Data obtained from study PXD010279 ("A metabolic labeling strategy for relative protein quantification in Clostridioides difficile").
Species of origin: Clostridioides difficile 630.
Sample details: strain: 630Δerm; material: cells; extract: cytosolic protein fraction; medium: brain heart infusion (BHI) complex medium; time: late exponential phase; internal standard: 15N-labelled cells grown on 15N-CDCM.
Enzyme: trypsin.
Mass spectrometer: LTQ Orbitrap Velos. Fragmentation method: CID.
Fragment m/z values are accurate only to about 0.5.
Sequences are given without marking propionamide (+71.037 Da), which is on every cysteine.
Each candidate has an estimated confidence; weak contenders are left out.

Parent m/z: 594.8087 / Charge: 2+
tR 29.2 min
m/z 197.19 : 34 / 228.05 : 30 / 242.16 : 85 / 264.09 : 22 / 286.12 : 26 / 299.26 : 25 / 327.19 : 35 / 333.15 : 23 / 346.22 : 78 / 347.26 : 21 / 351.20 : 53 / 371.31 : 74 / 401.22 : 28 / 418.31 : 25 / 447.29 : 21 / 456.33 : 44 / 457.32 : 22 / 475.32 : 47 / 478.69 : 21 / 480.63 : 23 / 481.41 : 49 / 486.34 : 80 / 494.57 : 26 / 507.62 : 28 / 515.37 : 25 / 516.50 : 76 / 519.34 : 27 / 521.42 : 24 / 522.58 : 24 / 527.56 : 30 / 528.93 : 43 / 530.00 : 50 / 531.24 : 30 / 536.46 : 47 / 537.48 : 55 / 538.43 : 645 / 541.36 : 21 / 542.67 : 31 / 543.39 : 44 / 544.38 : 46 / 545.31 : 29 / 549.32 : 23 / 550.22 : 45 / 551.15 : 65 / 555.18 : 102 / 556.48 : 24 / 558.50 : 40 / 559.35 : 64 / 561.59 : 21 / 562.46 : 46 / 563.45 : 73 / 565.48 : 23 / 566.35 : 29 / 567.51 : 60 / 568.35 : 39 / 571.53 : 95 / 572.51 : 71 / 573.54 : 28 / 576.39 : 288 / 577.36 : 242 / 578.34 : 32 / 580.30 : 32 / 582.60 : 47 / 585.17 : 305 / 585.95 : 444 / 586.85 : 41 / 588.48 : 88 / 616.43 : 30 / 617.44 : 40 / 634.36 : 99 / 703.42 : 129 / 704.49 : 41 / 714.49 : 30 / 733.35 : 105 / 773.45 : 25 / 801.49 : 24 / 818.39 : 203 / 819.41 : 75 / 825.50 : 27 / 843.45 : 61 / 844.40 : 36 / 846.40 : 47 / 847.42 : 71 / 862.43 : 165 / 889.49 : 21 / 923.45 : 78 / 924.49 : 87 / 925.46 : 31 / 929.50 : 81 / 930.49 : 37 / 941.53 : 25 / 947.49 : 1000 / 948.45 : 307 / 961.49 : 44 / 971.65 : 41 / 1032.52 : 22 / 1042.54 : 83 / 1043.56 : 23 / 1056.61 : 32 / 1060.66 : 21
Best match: IKEDDIEGAAK
How sure: almost certain, 99%
PTMs: none
Formula: C50H85N13O20
Theoretical neutral mass: 1187.6034 Da
Error: -0.4 ppm
Explained intensity: 47%
Observed mass: 1187.603 Da
Residues the ladder does not order: G8-A10
Fragment assignments: 947.49 = y9+; 538.43 = y10++; 585.95 = precursor-H2O++; 948.45 = y9+ isotope; 818.39 = y8+; 703.42 = y7+; 588.48 = y6+; 242.16 = b2+; 1042.54 = b10+; 929.50 = y9-H2O+; 486.34 = b4+; 346.22 = y4+; 819.41 = y8+ isotope; 371.31 = b3+; 843.45 = b7+; 475.32 = y5+; 704.49 = y7+ isotope; 844.40 = b7+ isotope; 714.49 = b6+; 825.50 = b7-H2O+; 1043.56 = b10+ isotope